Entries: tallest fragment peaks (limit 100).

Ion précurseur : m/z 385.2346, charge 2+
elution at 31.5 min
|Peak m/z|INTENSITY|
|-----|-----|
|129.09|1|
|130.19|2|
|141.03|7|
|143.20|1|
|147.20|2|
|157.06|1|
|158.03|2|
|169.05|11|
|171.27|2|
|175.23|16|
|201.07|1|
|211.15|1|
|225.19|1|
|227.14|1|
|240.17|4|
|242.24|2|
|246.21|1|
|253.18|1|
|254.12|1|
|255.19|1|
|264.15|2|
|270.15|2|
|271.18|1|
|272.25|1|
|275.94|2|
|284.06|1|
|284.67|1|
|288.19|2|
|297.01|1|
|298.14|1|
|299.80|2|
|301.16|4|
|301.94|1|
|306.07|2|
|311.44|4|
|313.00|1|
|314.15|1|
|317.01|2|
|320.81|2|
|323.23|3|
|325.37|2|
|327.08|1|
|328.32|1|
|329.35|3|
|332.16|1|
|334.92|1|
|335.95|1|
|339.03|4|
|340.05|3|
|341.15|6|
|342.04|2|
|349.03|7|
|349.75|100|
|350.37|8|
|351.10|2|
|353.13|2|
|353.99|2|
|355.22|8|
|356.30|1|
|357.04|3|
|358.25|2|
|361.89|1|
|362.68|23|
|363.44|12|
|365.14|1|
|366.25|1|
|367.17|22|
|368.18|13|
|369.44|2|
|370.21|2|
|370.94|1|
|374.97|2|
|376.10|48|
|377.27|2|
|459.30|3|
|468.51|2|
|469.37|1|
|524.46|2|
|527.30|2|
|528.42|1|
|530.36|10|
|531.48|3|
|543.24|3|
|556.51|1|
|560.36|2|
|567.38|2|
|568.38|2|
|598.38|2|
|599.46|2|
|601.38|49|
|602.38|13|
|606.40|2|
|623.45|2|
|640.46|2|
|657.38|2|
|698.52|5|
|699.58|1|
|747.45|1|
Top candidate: APAANVVK
Confidence: almost certain
Molecular formula: C34H60N10O10; Theoretical neutral mass: 768.4494 Da; Mass error: +6.8 ppm; Intensity explained: 50%; Bonds covered: 5 of 7; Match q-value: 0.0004; Source protein: 3-hydroxyisobutyrate dehydrogenase family protein (MXAN_4748, Q1D363); Position in protein: 164-171; Protein's organism: Myxococcus xanthus; Residues whose order the peaks leave open: N5-V7
Annotated peaks:
* 130.19 = y1-NH3
* 147.20 = y1
* 169.05 = b2
* 240.17 = b3
* 349.75 = y7 2+
* 376.10 = p-H2O 2+
* 459.30 = y4
* 530.36 = y5
* 531.48 = y5 M+1
* 601.38 = y6
* 602.38 = y6 M+1
* 623.45 = b7
* 698.52 = y7
* 699.58 = y7 M+1

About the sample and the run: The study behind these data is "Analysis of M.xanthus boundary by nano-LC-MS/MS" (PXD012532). The sample was obtained from Myxococcus xanthus DK 1622. Sample details: strain: DK1622; material: colony cells from interaction zone; medium: CTT agar (1.5%); pairing: wild type with wild type (non-boundary); genotype: wild type. enzyme=trypsin. Mass spectrometer: LTQ Orbitrap Velos. Fragmentation method: CID. MS2 resolution: low (0.5 m/z tolerance).